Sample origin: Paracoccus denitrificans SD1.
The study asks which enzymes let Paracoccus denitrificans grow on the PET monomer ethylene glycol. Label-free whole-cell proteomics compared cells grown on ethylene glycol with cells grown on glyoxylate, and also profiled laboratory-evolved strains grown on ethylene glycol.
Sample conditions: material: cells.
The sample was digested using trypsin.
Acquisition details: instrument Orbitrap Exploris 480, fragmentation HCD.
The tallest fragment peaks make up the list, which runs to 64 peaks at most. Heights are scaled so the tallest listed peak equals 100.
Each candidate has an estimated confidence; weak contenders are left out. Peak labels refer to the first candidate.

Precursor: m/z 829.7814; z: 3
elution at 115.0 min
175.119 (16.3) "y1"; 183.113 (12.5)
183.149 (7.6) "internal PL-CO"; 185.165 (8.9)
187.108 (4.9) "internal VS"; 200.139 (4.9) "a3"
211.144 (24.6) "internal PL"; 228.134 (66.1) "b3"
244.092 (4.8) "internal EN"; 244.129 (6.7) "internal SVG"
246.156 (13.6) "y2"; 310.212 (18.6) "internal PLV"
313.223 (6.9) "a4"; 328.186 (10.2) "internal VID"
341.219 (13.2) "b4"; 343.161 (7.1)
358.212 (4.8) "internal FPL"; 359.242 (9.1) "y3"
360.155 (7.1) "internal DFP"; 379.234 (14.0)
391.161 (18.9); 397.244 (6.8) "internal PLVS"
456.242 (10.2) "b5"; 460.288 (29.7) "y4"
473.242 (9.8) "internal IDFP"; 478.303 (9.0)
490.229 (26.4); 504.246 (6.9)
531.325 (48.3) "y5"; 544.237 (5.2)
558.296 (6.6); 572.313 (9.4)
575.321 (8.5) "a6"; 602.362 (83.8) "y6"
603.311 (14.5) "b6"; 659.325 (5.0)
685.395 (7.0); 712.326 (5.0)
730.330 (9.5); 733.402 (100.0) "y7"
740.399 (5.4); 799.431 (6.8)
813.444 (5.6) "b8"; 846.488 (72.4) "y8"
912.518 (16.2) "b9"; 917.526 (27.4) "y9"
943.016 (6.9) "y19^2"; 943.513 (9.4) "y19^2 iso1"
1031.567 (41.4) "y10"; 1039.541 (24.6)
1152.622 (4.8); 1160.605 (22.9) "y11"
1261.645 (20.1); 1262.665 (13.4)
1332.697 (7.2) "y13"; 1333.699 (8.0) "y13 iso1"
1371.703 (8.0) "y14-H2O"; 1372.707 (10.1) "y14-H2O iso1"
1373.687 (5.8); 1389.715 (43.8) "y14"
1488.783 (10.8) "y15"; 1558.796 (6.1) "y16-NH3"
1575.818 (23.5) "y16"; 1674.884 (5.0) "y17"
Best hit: GAVIDFPLVSVGATENALMAATLAR
Assignment confidence: 99%
Competing matches: n/a
PTMs: none | Elemental formula: C110H183N29O34S | Precursor error: +0.8 ppm | Share of listed intensity explained: 79% | Backbone bonds with an ion: 20 of 24 | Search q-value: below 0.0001 | Neutral mass: 2486.322 Da